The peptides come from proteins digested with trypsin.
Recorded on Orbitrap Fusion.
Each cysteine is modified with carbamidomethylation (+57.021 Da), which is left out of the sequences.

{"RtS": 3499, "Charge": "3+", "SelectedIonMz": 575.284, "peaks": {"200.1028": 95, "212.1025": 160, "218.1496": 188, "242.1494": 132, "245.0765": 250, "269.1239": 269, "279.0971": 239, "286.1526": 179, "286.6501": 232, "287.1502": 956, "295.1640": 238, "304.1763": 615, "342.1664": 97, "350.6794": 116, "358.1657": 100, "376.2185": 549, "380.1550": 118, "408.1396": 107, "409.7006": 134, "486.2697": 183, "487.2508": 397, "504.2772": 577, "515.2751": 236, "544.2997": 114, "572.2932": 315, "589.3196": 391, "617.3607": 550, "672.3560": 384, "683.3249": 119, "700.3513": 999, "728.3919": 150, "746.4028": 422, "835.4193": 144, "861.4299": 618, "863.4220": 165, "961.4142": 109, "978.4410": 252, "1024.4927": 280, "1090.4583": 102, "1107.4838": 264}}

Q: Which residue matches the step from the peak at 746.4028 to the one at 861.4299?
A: The spacing comes out at 115.0271. That corresponds to aspartate (D), residue mass 115.0269.

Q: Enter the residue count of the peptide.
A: Residue count: 15.

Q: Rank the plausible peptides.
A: FRPNGQYDEIQASAK, 99%

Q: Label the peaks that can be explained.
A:
y2 +AK 218.1496
y4 +AS 376.2185
y5 +Q 504.2772
y6 +I 617.3607
y7 +E 746.4028
y8 +D 861.4299
y9 +Y 1024.4927
b2 +FR 304.1763
b4 +PN 515.2751
b5 +G 572.2932
b5^2 286.6501
b6 +Q 700.3513
b6^2 350.6794
b7 +Y 863.4220
b8 +D 978.4410
b9 +E 1107.4838
y5-H2O 486.2697
y5-NH3 487.2508
y7-H2O 728.3919
b2-NH3 287.1502
b6-NH3 683.3249
b6-NH3^2 342.1664
b8-NH3 961.4142
b9-NH3 1090.4583
a5 544.2997
a6 672.3560
a7 835.4193
int. QA 200.1028
int. PN 212.1025
int. IQ 242.1494
int. DE 245.0765
int. PNG 269.1239
int. YD 279.0971
int. YDE 408.1396

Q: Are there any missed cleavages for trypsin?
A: Zero missed sites.

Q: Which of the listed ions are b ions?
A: b2, b4, b5, b6, b7, b8 and b9.

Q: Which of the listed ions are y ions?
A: y2, y4, y5, y6, y7, y8 and y9.